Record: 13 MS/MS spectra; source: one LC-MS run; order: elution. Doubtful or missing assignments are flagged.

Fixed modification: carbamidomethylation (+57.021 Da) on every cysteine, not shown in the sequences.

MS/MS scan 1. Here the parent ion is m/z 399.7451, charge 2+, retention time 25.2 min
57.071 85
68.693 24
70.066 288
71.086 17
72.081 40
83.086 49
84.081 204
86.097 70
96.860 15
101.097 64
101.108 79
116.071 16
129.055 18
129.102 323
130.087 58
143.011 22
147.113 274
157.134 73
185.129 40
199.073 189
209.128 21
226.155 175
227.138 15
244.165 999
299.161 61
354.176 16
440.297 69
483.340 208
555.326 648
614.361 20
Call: ALVRDPK
Confidence in the match: probable
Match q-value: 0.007
Explained peaks:
immonium P: 70.066
immonium V: 72.081
immonium K-NH3: 84.081
immonium L/I: 86.097
immonium K: 101.108
y1-H2O: 129.102
y1-NH3: 130.087
y1: 147.113
a2: 157.134
b2: 185.129
y2-H2O: 226.155
y2-NH3: 227.138
y2: 244.165
b4: 440.297
b5: 555.326
y5: 614.361

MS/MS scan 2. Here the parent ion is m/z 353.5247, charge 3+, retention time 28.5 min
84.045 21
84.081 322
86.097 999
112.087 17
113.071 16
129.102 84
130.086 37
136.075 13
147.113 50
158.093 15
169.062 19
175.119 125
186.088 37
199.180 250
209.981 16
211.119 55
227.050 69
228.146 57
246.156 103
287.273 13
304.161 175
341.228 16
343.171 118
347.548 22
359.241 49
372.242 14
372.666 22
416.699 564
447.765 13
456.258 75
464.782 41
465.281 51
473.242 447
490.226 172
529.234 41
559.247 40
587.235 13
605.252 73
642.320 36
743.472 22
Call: LIARDGEER
Confidence in the match: secure
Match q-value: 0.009
Explained peaks:
immonium E-H2O: 84.045
immonium L/I: 86.097
immonium R-NH3: 112.087
y1-NH3: 158.093
y1: 175.119
a2: 199.180
int. AR: 228.146
y2: 304.161
int. IAR: 341.228
int. ARD: 343.171
y6-NH3^2+: 372.666
y7^2+: 416.699
int. IARD: 456.258
y8^2+: 473.242
y4: 490.226
y5: 605.252

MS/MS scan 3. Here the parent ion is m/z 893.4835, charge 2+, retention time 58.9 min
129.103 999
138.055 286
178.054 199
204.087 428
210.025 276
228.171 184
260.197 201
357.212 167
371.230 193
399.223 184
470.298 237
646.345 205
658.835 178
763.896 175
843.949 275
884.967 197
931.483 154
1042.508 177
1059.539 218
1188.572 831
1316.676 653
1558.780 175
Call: VKELKEQGLDEEQLK
Confidence in the match: secure
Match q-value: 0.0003
Explained peaks:
y1-H2O: 129.103
b2: 228.171
y2: 260.197
b3: 357.212
y3-NH3: 371.230
b4: 470.298
y5: 646.345
y11^2+: 658.835
b13^2+: 763.896
y14^2+: 843.949
precursor-NH3^2+: 884.967
y8: 931.483
y9-NH3: 1042.508
y9: 1059.539
y10: 1188.572
y11: 1316.676
y13: 1558.780

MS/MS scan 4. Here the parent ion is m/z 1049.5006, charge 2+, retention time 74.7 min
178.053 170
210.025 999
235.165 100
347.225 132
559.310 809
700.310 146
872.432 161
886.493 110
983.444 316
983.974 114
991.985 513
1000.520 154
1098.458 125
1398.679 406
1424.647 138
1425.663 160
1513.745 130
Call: DPNMKNPWDKPTDPDSIK
Confidence in the match: probable
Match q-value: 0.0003 | Organism: Arabidopsis thaliana
Explained peaks:
y3: 347.225
y5: 559.310
b6: 700.310
y8: 872.432
b8: 983.444
y17^2+: 991.985
y9: 1000.520
b9: 1098.458
y12: 1398.679
b12: 1424.647

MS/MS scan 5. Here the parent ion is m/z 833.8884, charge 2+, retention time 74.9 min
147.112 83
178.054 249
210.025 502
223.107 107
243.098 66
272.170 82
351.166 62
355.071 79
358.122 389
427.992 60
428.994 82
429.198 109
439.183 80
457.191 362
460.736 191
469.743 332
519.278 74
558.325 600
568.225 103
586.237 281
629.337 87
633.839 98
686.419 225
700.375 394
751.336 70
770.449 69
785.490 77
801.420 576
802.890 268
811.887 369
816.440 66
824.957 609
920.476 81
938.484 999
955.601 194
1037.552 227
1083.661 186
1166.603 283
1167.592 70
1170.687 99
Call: unidentified

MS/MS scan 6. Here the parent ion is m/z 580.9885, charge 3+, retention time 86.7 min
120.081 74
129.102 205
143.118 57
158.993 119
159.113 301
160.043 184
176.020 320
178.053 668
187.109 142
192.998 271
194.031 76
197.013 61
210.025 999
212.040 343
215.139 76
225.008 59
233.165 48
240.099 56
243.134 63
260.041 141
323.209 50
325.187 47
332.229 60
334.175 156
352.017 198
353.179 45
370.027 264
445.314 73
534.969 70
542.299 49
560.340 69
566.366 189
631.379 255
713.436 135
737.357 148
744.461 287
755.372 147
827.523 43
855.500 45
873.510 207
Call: QQIEAANLEIADLKGK
Confidence in the match: probable
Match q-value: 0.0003
Explained peaks:
y1-H2O: 129.102
y2-NH3: 187.109
b2-NH3: 240.099
y3: 332.229
b3-NH3: 353.179
y4: 445.314
y10-NH3^2+: 542.299
y5: 560.340
y6: 631.379
b7-H2O: 737.357
y7: 744.461
b7: 755.372
y8-H2O: 855.500
y8: 873.510

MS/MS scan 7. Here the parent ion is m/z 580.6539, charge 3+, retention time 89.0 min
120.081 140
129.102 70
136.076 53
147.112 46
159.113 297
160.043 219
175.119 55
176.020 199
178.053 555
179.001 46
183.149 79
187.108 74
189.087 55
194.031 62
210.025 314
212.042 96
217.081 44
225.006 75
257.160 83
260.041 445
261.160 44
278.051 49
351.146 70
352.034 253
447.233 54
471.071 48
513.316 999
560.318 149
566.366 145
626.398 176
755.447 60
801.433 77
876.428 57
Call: NKGFLPSGPSEIPIQR
Confidence in the match: probable
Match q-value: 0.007
Explained peaks:
immonium F: 120.081
y1: 175.119
y4^2+: 257.160
b4: 447.233
y4: 513.316
b5: 560.318
y5: 626.398
y6: 755.447
b8: 801.433

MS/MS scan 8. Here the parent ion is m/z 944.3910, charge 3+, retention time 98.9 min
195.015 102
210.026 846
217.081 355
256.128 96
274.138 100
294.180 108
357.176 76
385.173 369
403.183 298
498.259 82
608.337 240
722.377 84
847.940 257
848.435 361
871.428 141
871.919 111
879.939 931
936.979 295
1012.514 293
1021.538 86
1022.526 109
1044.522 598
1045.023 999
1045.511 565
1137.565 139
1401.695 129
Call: unknown

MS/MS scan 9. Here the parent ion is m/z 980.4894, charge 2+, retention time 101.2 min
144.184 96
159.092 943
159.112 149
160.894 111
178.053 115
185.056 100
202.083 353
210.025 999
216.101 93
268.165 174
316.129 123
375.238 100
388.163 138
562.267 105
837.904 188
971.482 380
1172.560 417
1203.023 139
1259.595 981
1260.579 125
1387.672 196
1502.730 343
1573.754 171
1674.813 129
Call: no peptide assigned

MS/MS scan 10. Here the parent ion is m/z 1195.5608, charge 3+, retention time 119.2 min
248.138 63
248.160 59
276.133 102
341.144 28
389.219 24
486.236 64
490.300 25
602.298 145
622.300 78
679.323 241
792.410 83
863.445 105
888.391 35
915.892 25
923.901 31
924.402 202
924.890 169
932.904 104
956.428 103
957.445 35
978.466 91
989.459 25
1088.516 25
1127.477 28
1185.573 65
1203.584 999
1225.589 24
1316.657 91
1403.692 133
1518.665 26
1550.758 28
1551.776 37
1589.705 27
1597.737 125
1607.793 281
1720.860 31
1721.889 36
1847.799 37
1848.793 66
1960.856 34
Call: QFLDSFGGTEHNTTSGNAIGFSLPQDALGGTTDTK
Confidence in the match: probable
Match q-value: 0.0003
Explained peaks:
a2: 248.138
y2: 248.160
b2: 276.133
int. PQD: 341.144
b3: 389.219
b4-H2O: 486.236
y12^2+: 602.298
y6: 622.300
y7: 679.323
y8: 792.410
y9: 863.445
b17-H2O^2+: 888.391
b18-H2O^2+: 923.901
b18-NH3^2+: 924.402
b18^2+: 932.904
y10: 978.466
b19^2+: 989.459
y11-H2O: 1088.516
y12-H2O: 1185.573
y12: 1203.584
y13: 1316.657
y14: 1403.692
b14-NH3: 1518.665
y15: 1550.758
y32-H2O^2+: 1589.705
y16: 1607.793
y17: 1720.860
b18-NH3: 1847.799
b18-NH3 13C: 1848.793
b19-NH3: 1960.856

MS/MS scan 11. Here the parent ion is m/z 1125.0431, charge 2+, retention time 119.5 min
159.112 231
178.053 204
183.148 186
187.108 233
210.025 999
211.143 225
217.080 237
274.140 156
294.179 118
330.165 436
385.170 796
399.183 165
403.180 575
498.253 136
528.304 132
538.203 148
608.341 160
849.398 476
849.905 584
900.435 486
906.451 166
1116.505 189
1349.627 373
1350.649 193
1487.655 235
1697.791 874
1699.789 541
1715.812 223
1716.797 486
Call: unknown

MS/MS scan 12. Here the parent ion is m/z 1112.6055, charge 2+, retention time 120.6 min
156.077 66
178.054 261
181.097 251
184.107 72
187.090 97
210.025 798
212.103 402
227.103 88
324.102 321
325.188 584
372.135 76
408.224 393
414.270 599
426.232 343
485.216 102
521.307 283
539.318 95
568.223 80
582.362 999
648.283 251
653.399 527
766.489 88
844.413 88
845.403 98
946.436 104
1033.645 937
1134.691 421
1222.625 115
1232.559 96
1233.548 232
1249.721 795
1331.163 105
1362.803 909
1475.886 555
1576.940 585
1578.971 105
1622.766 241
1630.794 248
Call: YCPNLTIIDTPGLIAPAPGLK
Confidence in the match: secure
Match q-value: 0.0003
Explained peaks:
int. PN-CO: 184.107
int. PN: 212.103
b2: 324.102
int. PNL: 325.188
int. CPN: 372.135
y4: 414.270
int. PNLT: 426.232
int. CPNL: 485.216
int. PNLTI: 539.318
y6: 582.362
b5: 648.283
y7: 653.399
y8: 766.489
b7-H2O: 844.413
y11: 1033.645
y12: 1134.691
y13: 1249.721
y14: 1362.803
y15: 1475.886
y16: 1576.940

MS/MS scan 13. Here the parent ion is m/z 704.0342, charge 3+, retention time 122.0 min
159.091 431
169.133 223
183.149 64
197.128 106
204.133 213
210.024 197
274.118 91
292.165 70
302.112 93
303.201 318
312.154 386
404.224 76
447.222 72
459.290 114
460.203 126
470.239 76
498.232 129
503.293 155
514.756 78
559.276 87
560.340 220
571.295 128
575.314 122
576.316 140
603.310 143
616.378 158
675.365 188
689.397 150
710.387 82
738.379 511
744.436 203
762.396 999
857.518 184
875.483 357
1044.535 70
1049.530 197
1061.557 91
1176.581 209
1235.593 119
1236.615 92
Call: YKEFGIPVDWLSDTGVVGK
Confidence in the match: secure
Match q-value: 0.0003
Explained peaks:
immonium W: 159.091
int. PV-CO: 169.133
int. PV: 197.128
y2: 204.133
int. DW-CO: 274.118
b2: 292.165
int. DW: 302.112
y3: 303.201
int. PVD: 312.154
int. EFGI: 447.222
y5: 459.290
int. PVDW: 498.232
y6: 560.340
y7: 675.365
a6: 710.387
b6: 738.379
y8: 762.396
y9: 875.483
y10-NH3: 1044.535
b9: 1049.530
y10: 1061.557
y11: 1176.581
b10: 1235.593
Apparently also in the isolation window: IPEVHIPEEPILQLASGLR, 3+, precursor 704.40. Ions: y5 503.293, y6 616.378, b6 689.397, y7 744.436, y8 857.518

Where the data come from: The sample was sourced from Arabidopsis thaliana. Conditions of this sample: material: seedlings; genotype: 35S:GFP-BPM6 overexpression; extract: co-immunoprecipitation. The enzyme used for digestion was trypsin. Tandem mass spectra were obtained on Q Exactive.